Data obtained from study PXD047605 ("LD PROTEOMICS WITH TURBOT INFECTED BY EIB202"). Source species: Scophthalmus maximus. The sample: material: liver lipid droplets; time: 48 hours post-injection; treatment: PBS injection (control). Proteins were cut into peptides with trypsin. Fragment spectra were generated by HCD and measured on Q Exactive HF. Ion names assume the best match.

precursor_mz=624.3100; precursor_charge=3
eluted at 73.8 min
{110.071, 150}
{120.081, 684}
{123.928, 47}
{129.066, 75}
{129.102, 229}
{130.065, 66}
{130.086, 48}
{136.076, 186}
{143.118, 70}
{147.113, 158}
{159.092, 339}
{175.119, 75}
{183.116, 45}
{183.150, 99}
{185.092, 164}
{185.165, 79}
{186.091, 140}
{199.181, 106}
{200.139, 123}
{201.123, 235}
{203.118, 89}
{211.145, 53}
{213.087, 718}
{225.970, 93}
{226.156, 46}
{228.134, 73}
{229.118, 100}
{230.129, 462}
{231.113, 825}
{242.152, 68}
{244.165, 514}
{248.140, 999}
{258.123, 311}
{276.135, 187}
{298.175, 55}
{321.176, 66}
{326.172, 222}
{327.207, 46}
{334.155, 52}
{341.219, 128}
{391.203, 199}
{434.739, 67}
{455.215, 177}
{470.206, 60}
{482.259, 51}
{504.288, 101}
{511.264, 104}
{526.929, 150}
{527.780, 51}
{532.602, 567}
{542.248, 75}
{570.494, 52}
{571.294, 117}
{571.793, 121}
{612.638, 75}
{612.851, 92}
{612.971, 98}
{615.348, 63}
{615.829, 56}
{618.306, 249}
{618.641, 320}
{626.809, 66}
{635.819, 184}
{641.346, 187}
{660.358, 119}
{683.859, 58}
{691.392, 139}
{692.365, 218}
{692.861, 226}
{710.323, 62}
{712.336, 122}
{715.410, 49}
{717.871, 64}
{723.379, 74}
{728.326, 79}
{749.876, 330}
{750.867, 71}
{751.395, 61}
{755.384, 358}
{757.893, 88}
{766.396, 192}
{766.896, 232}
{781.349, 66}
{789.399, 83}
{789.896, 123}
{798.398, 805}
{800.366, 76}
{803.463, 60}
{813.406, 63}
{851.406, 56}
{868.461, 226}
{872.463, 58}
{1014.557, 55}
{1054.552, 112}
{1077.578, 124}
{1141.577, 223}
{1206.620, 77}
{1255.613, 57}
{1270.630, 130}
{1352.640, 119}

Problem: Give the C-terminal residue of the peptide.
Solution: The residue is lysine (K).

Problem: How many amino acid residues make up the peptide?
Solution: It has 15 residues.

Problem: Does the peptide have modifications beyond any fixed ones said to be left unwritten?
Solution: Yes, list oxidation on M13.

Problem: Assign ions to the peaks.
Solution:
ion	m/z
y1+	147.113
y2+	244.165
y3+	391.203
y4+	504.288
y5+	641.346
y5++	321.176
y6+	755.384
y7+	868.461
y7++	434.739
y8+	1054.552
y8++	527.780
y9+	1141.577
y9++	571.294
y10+	1270.630
y10++	635.819
y11++	692.365
y12++	749.876
y13++	798.398
y13+++	532.602
b2+	276.135
y1-H2O+	129.102
y1-NH3+	130.086
y2-H2O+	226.156
y6-CH4SO+	691.392
y10-H2O++	626.809
y11-CH4SO++	660.358
y12-CH4SO++	717.871
y13-CH4SO++	766.396
y13-H2O++	789.399
y13-NH3++	789.896
b2-H2O+	258.123
b4-H2O+	470.206
b6-H2O+	712.336
a2+	248.140
parent-H2O+++	618.306
parent-NH3+++	618.641
int PD-CO	185.092
int LN-CO	200.139
int DI-CO	201.123
int PD	213.087
int LN	228.134
int DI	229.118
int PDI	326.172
int PDIE	455.215
int PDIES	542.248
int PDIESW	728.326
Imm-H	110.071
Imm-F	120.081
Imm-W	159.092
y9++ isotope	571.793
y11++ isotope	692.861
y13-CH4SO++ isotope	766.896

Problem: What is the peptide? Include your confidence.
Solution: QFPDIESWLNHIM[+15.9949]PK
Assignment confidence: very high